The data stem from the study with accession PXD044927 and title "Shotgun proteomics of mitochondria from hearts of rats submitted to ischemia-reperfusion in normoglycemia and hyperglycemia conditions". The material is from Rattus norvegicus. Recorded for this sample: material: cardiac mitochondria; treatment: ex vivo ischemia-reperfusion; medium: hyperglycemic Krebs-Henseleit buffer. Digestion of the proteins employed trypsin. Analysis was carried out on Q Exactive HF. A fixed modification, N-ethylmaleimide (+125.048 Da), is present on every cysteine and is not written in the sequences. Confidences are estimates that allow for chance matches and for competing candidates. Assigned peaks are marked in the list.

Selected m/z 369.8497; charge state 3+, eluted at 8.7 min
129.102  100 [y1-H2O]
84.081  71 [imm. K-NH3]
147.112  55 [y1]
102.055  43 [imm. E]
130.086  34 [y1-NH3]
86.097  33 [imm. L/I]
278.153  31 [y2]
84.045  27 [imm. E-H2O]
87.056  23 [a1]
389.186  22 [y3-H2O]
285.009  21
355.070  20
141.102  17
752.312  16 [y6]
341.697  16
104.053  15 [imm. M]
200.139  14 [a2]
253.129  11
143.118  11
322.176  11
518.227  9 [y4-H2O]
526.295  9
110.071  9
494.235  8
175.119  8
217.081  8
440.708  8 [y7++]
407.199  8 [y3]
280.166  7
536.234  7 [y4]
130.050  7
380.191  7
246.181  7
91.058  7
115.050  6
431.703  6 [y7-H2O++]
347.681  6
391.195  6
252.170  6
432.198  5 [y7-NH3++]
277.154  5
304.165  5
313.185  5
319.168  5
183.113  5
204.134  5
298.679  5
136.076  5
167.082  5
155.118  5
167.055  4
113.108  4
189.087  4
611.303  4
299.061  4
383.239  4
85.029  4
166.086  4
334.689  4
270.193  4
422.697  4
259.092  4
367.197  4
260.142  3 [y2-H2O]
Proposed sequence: NLKSEEEMK
P(correct): 99%
Error: -0.5 ppm
Share of listed intensity explained: 63%
Cleavages seen: 6 of 8
Protein's organism: Rattus norvegicus
Observed mass: 1106.527 Da